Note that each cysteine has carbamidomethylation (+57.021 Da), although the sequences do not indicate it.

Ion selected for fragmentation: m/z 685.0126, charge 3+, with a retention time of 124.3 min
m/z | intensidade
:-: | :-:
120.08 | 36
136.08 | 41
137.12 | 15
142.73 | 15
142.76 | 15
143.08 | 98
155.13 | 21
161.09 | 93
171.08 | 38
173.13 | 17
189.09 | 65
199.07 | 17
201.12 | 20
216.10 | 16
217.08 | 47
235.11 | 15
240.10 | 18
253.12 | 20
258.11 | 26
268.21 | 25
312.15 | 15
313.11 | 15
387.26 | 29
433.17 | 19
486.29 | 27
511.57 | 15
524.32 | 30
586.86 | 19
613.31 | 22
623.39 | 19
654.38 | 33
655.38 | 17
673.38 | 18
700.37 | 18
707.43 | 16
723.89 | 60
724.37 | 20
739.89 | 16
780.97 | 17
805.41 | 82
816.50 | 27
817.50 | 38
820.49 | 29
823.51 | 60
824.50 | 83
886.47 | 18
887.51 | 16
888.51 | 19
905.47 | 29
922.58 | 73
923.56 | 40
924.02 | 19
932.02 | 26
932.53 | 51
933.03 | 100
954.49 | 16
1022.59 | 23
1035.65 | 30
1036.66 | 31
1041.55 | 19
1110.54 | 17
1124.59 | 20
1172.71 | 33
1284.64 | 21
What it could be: {"GGESIYGGYFK[+8.0142]DENFILK[+8.0142]": 0.90}
Mass error: -0.7 ppm; Backbone bonds with an ion: 7 of 17; Order not shown by the fragments: G1-E3, S4-I5, G7-F10, D12-I16
Fragment ions: y13++ at 805.41; y12++ at 723.89; Imm-Y at 136.08; Imm-F at 120.08; y15++ at 905.47; y2 at 268.21; y8 at 1022.59; y1 at 155.13; y7 at 886.47; a3 at 216.10; b4-H2O at 313.11; y1-H2O at 137.12

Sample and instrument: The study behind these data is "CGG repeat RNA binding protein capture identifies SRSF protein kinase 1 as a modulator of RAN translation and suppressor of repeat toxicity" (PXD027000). The sample was taken from Homo sapiens. Recorded for this sample: strain: HEK293T; material: cells; extract: FLAG pull-down of PP7-tagged RNA. Enzyme: trypsin. MS instrument: Orbitrap Fusion | fragmentation: HCD.